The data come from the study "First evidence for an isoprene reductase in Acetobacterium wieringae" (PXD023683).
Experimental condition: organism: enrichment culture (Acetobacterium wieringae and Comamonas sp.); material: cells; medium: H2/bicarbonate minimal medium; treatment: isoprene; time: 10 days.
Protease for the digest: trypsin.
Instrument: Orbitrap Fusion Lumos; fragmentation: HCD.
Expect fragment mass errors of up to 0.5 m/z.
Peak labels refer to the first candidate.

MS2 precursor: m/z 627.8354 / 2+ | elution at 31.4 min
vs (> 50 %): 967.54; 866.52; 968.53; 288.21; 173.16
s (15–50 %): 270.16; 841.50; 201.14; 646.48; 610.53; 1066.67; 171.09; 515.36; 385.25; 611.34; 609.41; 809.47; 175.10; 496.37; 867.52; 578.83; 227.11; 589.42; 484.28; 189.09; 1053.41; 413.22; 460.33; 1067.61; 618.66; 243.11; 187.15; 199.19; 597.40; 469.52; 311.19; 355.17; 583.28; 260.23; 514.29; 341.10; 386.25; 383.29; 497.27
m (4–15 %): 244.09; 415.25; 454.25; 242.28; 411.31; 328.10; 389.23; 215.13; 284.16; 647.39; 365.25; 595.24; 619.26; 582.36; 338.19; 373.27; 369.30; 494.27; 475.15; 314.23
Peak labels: 171.09 [b2-H2O]; 189.09 [b2]; 242.28 [y2-H2O]; 260.23 [y2 or a3]; 270.16 [b3-H2O]; 288.21 [b3]; 373.27 [y3]; 389.23 [b4]; 460.33 [y4]; 484.28 [y9^2]; 589.42 [y5]; 609.41 [b6]; 646.48 [y6]; 647.39 [y6 iso1]; 809.47 [y7]; 866.52 [y8]; 867.52 [y8 iso1]; 967.54 [y9]; 968.53 [y9 iso1]; 1066.67 [y10]; 1067.61 [y10 iso1]
Candidate: STVTGYGESLIK
Estimated confidence: high
Elemental formula: C55H91N13O20
Precursor mass error: +4.7 ppm
Matched intensity: 45%
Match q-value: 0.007
Measured neutral mass: 1253.656 Da